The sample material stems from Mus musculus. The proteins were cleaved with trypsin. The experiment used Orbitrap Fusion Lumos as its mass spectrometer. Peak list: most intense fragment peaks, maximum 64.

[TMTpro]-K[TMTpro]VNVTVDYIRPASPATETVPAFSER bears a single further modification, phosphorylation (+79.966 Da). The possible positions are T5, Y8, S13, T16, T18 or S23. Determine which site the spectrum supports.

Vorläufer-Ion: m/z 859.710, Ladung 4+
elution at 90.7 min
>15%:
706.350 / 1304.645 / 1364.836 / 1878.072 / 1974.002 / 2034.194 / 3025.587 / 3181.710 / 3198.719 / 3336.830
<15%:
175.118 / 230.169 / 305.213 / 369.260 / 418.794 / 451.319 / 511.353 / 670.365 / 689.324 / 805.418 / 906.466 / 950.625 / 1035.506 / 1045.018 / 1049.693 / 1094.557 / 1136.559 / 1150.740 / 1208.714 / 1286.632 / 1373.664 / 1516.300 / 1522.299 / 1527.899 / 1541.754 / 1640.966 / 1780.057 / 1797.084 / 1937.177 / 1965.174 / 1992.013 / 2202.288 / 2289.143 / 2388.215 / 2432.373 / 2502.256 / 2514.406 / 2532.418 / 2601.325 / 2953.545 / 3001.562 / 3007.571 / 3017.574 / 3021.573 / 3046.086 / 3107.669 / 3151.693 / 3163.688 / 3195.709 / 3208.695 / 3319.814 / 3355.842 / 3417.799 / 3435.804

Ion(s) y10 at 1136.559 and y12 at 1304.645: match for S13, no match for T16. Looking at b8 at 1527.899, b10 at 1797.084 and b12 at 1965.174, the match is with S13, not with Y8. The ion evidence from y8 at 906.466, y10 at 1136.559 and y12 at 1304.645 matches a modified S13 and not a modification on T18. site: S13 | peptide: [TMTpro]-K[TMTpro]VNVTVDYIRPAS[Phospho]PATETVPAFSER.

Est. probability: 0.99
Assignments:
175.118 y1
706.350 y6
805.418 y7
906.466 y8
1035.506 y9
1136.559 y10
1304.645 y12
369.260 b1²⁺
418.794 b2²⁺
950.625 b3
1049.693 b4
1150.740 b5
1364.836 b7
1527.899 b8
1797.084 b10
1965.174 b12
689.324 y6-NH3
1286.632 y12-H2O
1373.664 y13-H3PO4
1541.754 y15-H3PO4
1974.002 y18-H3PO4
1045.018 y19-H3PO4²⁺
1094.557 y20-H3PO4²⁺
2289.143 y21-H3PO4
2388.215 y22-H3PO4
2502.256 y23-H3PO4
2601.325 y24-H3PO4
1780.057 b10-NH3
2034.194 b13-H3PO4
2202.288 b15-H3PO4
2432.373 b17-H3PO4
1937.177 a12
3435.804 precursor
305.213 tag ion